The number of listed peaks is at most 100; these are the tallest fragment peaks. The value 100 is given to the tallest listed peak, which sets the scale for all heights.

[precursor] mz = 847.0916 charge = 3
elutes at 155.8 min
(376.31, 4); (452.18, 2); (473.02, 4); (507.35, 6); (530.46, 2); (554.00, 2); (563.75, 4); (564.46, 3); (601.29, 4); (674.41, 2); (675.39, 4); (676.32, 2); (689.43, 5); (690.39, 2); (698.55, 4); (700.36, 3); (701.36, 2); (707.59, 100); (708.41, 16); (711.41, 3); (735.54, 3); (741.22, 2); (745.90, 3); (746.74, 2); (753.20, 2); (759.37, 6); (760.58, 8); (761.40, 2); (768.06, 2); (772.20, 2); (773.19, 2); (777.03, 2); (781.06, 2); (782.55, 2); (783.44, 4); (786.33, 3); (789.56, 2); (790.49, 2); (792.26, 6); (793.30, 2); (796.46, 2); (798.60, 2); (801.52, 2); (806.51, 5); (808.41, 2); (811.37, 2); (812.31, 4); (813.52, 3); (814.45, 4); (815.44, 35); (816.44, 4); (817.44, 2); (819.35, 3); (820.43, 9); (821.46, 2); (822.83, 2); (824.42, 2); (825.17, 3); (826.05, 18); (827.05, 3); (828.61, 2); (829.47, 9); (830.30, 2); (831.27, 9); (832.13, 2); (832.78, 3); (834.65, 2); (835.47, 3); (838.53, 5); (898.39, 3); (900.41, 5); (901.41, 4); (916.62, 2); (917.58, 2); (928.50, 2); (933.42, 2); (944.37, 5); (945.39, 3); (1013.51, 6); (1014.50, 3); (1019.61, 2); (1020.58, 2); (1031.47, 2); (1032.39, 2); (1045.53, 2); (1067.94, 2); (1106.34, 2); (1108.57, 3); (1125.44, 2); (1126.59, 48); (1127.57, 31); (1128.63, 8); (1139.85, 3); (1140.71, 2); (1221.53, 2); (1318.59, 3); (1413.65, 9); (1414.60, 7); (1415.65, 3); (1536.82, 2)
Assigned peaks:
- y6, 700.36
- y8 +PM[Oxidation], 944.37
- y9 +S, 1031.47
- y13, 1413.65
- y13(2+), 707.59
- y15(2+) +LL, 820.43
- b3 +[TMT6plex]-EEL, 601.29
- b6 +PSD, 900.41
- b7 +L, 1013.51
- b8 +L, 1126.59
- b11(2+) +PPT, 711.41
- y7-H2O, 829.47
- b8-H2O, 1108.57
- y6 M+1, 701.36
- y8 M+1, 945.39
- b8 M+1, 1127.57
- y13 M+1, 1414.60
Peptide call: [TMT6plex]-EELPSDLLPPTSSPM[Oxidation]PSPM[Oxidation]PR
Match probability: 90%
Formula: C107[13C]4H180N25[15N]O37S2 | Monoisotopic mass: 2538.2549 Da | Mass error: -0.7 ppm | Intensity explained: 46% | Backbone bonds with an ion: 8 of 20

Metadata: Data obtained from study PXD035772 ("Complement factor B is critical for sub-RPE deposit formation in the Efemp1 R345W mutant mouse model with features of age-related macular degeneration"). Taxon: Mus musculus. The enzyme used for digestion was trypsin. Instrument = Orbitrap Fusion Lumos; fragmentation = CID. Fragment m/z values are accurate only to about 0.5.